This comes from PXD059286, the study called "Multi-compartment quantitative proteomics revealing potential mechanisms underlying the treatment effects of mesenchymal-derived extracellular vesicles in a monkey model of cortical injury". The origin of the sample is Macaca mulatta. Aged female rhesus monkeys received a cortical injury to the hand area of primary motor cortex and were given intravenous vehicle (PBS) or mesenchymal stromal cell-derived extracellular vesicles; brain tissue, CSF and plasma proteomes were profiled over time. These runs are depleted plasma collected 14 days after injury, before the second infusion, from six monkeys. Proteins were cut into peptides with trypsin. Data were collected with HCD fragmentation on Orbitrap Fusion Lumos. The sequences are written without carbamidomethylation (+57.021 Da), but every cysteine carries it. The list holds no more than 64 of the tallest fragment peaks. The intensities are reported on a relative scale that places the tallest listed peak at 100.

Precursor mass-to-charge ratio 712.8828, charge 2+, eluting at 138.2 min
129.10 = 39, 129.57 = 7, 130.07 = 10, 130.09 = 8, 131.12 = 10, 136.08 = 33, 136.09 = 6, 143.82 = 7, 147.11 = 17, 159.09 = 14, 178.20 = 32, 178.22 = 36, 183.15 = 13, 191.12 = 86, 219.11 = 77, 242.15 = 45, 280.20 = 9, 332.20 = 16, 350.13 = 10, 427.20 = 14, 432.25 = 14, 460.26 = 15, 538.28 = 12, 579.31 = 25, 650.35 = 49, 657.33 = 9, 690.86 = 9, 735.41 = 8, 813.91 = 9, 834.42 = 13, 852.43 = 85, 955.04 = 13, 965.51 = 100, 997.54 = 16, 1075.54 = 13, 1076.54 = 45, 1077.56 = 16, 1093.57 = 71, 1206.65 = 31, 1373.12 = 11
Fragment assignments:
* 129.10 = y(1)-H2O+
* 130.09 = y(1)-NH3+
* 147.11 = y(1)+
* 159.09 = immonium W
* 191.12 = a(2)+
* 219.11 = b(2)+
* 242.15 = int IQ
* 332.20 = b(3)+
* 432.25 = y(4)+
* 460.26 = b(4)+
* 538.28 = y(9)-H2O++
* 579.31 = y(5)+
* 650.35 = y(6)+
* 834.42 = y(7)-H2O+
* 852.43 = y(7)+
* 965.51 = y(8)+
* 1076.54 = y(9)-NH3+
* 1093.57 = y(9)+
* 1206.65 = y(10)+
Candidate sequences:
1. AFIQLW[Oxidation]AFDAVK, probability 90%
Modified residues: oxidation on W6
Formula: C70H101N15O17
Monoisotopic mass: 1423.7500 Da
Bond coverage: 8 of 11
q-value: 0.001
Order not fixed by the main ion series: A1-F2, D9-V11